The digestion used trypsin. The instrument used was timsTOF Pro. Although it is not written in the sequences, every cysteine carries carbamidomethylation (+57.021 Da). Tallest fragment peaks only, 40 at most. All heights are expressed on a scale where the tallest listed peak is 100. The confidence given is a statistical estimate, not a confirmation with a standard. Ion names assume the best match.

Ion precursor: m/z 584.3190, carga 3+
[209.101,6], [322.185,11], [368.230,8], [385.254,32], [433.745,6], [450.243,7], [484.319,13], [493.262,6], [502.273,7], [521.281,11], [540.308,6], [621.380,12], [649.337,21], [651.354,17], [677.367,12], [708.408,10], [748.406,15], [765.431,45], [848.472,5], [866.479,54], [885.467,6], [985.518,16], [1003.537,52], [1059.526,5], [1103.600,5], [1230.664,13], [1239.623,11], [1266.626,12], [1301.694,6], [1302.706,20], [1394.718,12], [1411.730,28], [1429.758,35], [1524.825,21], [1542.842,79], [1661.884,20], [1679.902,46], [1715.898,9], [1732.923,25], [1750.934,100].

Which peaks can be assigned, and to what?
385.254 y(3) +PLR, 484.319 y(4) +V, 621.380 y(5) +H, 708.408 y(6) +S, 765.431 y(7) +G, 866.479 y(8) +T, 433.745 y(8)^2, 1003.537 y(9) +H, 502.273 y(9)^2, 1230.664 y(11) +QV, 1301.694 y(12) +A, 651.354 y(12)^2, 1429.758 y(13) +Q, 1542.842 y(14) +L, 1679.902 y(15) +H, 209.101 b(2) +AH, 322.185 b(3) +L, 450.243 b(4) +Q, 521.281 b(5) +A, 649.337 b(6) +Q, 748.406 b(7) +V, 885.467 b(8) +H, 368.230 y(3)-NH3, 848.472 y(8)-H2O, 1524.825 y(14)-H2O, 1661.884 y(15)-H2O, 1750.934 precursor

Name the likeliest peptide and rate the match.
1) AHLQAQVHTGSHVPLR [very high]

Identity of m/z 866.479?
You are looking at y(8) at m/z 866.479, which corresponds to the last 8 residues (TGSHVPLR), charge 1+.